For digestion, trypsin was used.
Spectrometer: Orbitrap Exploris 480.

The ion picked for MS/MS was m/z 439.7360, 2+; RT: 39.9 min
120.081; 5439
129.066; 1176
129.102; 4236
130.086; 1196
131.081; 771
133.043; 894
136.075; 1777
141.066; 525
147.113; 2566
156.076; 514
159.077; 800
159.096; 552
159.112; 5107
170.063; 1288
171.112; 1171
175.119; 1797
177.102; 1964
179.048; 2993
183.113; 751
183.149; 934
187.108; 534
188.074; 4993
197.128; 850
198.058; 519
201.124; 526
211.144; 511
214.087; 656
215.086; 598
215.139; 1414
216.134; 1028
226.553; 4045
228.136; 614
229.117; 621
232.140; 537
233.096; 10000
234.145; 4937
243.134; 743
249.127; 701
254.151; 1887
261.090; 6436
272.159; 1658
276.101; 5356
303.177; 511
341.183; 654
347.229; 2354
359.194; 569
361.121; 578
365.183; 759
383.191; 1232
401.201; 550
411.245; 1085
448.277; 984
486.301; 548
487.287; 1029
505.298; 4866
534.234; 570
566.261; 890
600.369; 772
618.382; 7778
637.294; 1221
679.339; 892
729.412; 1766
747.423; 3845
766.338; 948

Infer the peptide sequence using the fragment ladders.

The precursor at m/z 439.7360 with charge 2+ has a neutral mass of 877.457 Da.

From the C-terminus, the y series, with water plus one proton (19.018) as its origin:
y1 147.113: +128.095 = K
y2 234.145: +87.032 = S
y3 347.229: +113.084 = L/I
y4 448.277: +101.048 = T
y5 505.298: +57.021 = G
y6 618.382: +113.084 = L/I
y7 747.423: +129.041 = E
Intact peptide (MH+) less the final y ion: 131.04 = M

Matched peptide: MEIGTLSK. Calculated mass: 877.458 Da. The masses do not tell L from I, so that choice is not read from the ladders.

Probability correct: 99%
Annotated peaks: y1-18 at 129.102; y1-17 at 130.086; int(GT-28) at 131.081; int(GT-18) at 141.066; y1 at 147.113; int(GT) at 159.077; int(IG) at 171.112; int(LS-18) at 183.113; int(TL-18) at 197.128; int(LS) at 201.124; int(TL) at 215.139; y2-18 at 216.134; a2 at 233.096; y2 at 234.145; int(EI) at 243.134; int(IGT-18) at 254.151; b2 at 261.090; int(IGT) at 272.159; y3 at 347.229; int(GTLS) at 359.194; int(EIGT) at 401.201; y4 at 448.277; y5-18 at 487.287; y5 at 505.298; y6-18 at 600.369; y6 at 618.382; y7-18 at 729.412; y7 at 747.423